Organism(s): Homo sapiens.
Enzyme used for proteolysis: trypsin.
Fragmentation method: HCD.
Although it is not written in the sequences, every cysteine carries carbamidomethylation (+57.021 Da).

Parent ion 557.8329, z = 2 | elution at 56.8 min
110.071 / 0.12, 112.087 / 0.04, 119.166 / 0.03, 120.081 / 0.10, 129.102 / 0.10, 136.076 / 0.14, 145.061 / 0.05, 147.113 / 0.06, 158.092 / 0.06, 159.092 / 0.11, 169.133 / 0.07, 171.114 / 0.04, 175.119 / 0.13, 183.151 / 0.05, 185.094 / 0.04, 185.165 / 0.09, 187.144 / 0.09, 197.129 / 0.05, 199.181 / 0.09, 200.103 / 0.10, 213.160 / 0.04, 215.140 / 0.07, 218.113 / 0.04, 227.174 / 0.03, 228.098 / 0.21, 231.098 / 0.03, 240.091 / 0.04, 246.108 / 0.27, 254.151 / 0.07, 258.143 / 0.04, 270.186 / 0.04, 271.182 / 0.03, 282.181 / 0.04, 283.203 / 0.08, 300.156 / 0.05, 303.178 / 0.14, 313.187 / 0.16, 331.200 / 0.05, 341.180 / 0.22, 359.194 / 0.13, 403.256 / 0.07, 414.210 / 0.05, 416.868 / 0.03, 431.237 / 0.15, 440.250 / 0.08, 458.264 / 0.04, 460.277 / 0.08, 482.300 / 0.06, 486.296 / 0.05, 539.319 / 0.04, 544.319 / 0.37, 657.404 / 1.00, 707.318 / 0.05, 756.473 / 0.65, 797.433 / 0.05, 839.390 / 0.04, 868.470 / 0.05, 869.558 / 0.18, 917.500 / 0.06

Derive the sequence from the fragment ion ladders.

Charge 2+ and m/z 557.8329 put the neutral mass of the precursor at 1113.651 Da.

y ladder as read from the C-terminus, with water plus a proton (19.018) as the base:
y1 175.119: +156.101 = R
y? 303.178: +128.059 = possibly Q, or A + G (order not shown)
y? 431.237: +128.059 = Q
y? 544.319: +113.082 = L/I
y? 657.404: +113.085 = L/I
y? 756.473: +99.069 = V
y? 869.558: +113.085 = L/I
Intact peptide (MH+) less the final y ion: 245.10 = possibly M + N (order not shown)

b ions: N-terminus first, starting mass one proton (1.007):
b2 145.061: +144.054 = possibly G + S (order not shown)
b3 246.108: +101.047 = T
b4 359.194: +113.086 = L/I
b5 458.264: +99.070 = V

Sequence with mass gaps: (144.054 Da)TLVLLQ(128.059 Da)R. Read L as L or I.

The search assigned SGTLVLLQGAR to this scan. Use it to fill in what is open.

SG weighs 144.053, for the gap of 144.054.
GA weighs 128.059, for the gap of 128.059.
Calculated mass 1113.651 Da; observed 1113.651 Da.

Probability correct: 0.99
Fragment matches: 657.40 (y6) | 756.47 (y7) | 544.32 (y5) | 246.11 (b3) | 341.18 (b4-H2O) | 228.10 (b3-H2O) | 869.56 (y8) | 431.24 (y4) | 303.18 (y3) | 175.12 (y1) | 359.19 (b4) | 185.17 (internal-LV-CO) | 187.14 (internal-TL-CO) | 199.18 (internal-LL-CO) | 440.25 (b5-H2O) | 215.14 (internal-TL) | 158.09 (y1-NH3) | 331.20 (a4) | 197.13 (internal-TL-H2O) | 414.21 (y4-NH3) | 145.06 (b2) | 213.16 (internal-LV) | 112.09 (imm. R-NH3) | 458.26 (b5) | 218.11 (a3) | 227.17 (internal-LL)